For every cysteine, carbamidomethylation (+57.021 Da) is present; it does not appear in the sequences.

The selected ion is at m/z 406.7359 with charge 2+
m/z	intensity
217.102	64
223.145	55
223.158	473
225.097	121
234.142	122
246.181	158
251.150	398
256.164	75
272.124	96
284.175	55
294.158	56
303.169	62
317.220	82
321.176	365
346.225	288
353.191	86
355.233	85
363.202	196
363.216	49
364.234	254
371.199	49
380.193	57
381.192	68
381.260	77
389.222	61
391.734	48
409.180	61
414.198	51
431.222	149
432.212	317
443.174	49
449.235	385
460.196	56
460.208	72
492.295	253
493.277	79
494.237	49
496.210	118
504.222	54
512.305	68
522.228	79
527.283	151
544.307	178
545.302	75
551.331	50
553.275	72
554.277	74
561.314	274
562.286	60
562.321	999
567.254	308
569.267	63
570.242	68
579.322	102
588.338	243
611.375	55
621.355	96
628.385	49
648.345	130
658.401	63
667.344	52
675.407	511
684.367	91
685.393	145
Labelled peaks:
234.142,y2
321.176,y3
449.235,y4
562.321,y5
675.407,y6
251.150,b2
364.234,b3
492.295,b4
579.322,b5
303.169,y3-H2O
431.222,y4-H2O
432.212,y4-NH3
544.307,y5-H2O
545.302,y5-NH3
346.225,b3-H2O
561.314,b5-H2O
648.345,b6-H2O
223.158,a2
551.331,a5
355.233,internal-ILQ
Ranking:
  HILQSSK [probable, 95%]
Modified residues: none | Elemental formula: C35H61N11O11 | Mass error: +2.5 ppm | Bonds covered: 5 of 6 | Observed mass: 811.457 Da

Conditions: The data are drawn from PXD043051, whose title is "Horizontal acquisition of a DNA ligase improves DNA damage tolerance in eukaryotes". Taxon: Adineta vaga. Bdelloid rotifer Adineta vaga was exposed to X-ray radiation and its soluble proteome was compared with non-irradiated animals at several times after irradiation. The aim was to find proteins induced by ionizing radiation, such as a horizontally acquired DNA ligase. Recorded for this sample: material: whole animal soluble protein extract. For digestion, trypsin was used. MS instrument: timsTOF Pro.